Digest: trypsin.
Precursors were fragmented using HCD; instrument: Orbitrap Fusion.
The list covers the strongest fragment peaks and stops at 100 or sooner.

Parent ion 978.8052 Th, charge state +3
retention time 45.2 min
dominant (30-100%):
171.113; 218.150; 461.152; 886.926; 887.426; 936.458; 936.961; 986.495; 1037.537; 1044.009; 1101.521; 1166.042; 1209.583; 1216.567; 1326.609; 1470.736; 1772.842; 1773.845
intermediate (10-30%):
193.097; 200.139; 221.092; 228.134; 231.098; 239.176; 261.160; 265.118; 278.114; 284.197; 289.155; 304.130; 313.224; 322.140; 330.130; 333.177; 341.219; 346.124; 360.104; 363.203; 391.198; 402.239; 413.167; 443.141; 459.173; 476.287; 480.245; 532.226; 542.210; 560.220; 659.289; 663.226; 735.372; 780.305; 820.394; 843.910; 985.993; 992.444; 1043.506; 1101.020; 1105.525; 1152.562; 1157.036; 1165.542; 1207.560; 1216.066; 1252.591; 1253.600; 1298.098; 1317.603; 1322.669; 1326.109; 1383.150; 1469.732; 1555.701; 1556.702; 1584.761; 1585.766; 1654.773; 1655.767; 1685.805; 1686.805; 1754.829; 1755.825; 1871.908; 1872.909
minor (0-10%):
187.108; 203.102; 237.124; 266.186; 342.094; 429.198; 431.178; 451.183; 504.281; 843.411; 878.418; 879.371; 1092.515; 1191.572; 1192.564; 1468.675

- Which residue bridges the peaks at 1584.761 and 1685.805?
  A gap of 101.044 fits threonine (T), residue mass 101.048.

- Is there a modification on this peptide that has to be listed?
  No, nothing to report.

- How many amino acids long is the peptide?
  27 residues long.

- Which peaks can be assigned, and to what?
  y2 (218.15), y3 (333.18), y4 (480.25), y9 (1037.54), y10 (1152.56), y11 (1209.58), y12 (1322.67), y13 (1469.73), y13++ (735.37), y14 (1584.76), y15 (1685.81), y15++ (843.41), y16 (1772.84), y16++ (886.93), y17 (1871.91), y17++ (936.46), y18++ (985.99), y19++ (1043.51), y20++ (1101.02), y21++ (1165.54), y22++ (1216.07), y24++ (1326.11), b2 (171.11), b3 (284.20), b4 (341.22), b5 (504.28), y2-H2O (200.14), y11-H2O (1191.57), y11-NH3 (1192.56), y16-H2O (1754.83), y16-NH3 (1755.83), y16-NH3++ (878.42), y20-NH3++ (1092.52), y21-NH3++ (1157.04), y22-NH3++ (1207.56), y24-NH3++ (1317.60), b3-H2O (266.19), a4 (313.22), a5 (476.29), int GYT-H2O (304.13), int GYT (322.14), int DDV (330.13), int EDD-H2O (342.09), int TED (346.12), int EDD (360.10), int DDVV (429.20), int GYTE (451.18), int EDDV (459.17), int TEDD (461.15), y16++ isotope (887.43), y17++ isotope (936.96), y18++ isotope (986.50), y19++ isotope (1044.01), y20++ isotope (1101.52), y21++ isotope (1166.04), y13 isotope (1470.74), y14 isotope (1585.77), y15 isotope (1686.81), y16 isotope (1773.85), y17 isotope (1872.91)

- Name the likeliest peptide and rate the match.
  GILGYTEDDVVSTDFIGDNRSSIFDAK
Confidence in the match: 0.99

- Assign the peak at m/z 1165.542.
  The annotation at m/z 1165.542 is y21++, which stands for the last 21 residues (EDDVVSTDFIGDNRSSIFDAK), charge 2+.